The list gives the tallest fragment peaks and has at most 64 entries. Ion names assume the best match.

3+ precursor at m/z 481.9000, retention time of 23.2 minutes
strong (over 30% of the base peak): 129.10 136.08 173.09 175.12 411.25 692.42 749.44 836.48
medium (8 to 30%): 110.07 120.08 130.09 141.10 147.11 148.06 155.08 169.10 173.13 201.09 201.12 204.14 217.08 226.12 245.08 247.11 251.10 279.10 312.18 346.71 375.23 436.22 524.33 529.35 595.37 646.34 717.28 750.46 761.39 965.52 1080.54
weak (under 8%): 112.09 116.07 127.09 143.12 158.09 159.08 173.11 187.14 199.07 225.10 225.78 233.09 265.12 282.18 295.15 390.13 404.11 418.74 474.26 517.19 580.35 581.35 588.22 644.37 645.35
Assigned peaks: 175.12: y1 +R, 312.18: y2 +H, 411.25: y3 +V, 524.33: y4 +I, 595.37: y5 +A, 692.42: y6 +P, 346.71: y6^2, 749.44: y7 +G, 375.23: y7^2, 836.48: y8 +S, 418.74: y8^2, 965.52: y9 +E, 1080.54: y10 +D, 201.09: b2 +AE, 158.09: y1-NH3, 295.15: y2-NH3, 474.26: y9-H2O^2, 173.09: a2, 127.09: internal GP-CO, 141.10: internal PA-CO, 155.08: internal GP, 169.10: internal PA, 199.07: internal ES-H2O, 217.08: internal ES, 226.12: internal GPA, 245.08: internal DE, 251.10: internal YD-CO, 279.10: internal YD, 282.18: internal PAI, 110.07: imm. H, 112.09: imm. R-NH3, 136.08: imm. Y
Match: AEYDESGPAIVHR
Confidence: 0.99
Lower-ranked matches: n/a
Modified residues: none
Calculated monoisotopic mass: 1442.6790 Da
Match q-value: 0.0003
Residues the ladder does not order: A1-E2

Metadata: Protein cleavage by trypsin. Fragmentation method: HCD.